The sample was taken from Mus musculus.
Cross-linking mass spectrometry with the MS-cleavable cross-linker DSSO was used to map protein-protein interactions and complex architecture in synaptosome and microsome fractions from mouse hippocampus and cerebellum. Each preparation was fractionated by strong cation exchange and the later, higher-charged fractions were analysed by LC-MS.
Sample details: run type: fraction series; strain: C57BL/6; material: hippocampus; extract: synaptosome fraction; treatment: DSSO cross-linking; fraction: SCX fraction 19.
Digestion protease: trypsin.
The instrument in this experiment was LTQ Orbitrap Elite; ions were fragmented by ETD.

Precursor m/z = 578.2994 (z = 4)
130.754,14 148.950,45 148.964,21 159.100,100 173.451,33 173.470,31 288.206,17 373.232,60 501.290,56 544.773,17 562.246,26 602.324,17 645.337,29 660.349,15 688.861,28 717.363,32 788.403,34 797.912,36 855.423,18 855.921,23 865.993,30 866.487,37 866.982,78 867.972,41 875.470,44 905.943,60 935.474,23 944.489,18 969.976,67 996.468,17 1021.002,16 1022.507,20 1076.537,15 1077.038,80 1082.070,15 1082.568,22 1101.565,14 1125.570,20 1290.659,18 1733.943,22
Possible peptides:
#1 MEFHLIPHSLPGFADTQTIR - very strong
PTMs: none | Elemental formula: C105H160N28O29S | Calculated mass: 2309.1627 Da | Explained intensity: 62% | Bond coverage: 11 of 19 | Neutral mass: 2309.168 Da | Stretches of unproven order: E2-H4, P7-H8, S9-P11, F13-A14, T18-I19
Interpreted peaks: {"z1": 159.100, "c19^2+": 1077.038, "c17^2+": 969.976, "z3": 373.232, "c16^2+": 905.943, "z4": 501.290, "z16^2+": 875.470, "c14^2+": 797.912, "c6": 788.403, "z6": 717.363, "z12^2+": 645.337, "c12^2+": 688.861, "c4": 562.246, "c15^2+ isotope": 855.921, "z8": 935.474, "z19^2+ isotope": 1082.568, "c8": 1022.507, "z12+H": 1290.659, "c15^2+": 855.423, "z19^2+": 1082.070, "c11^2+": 660.349}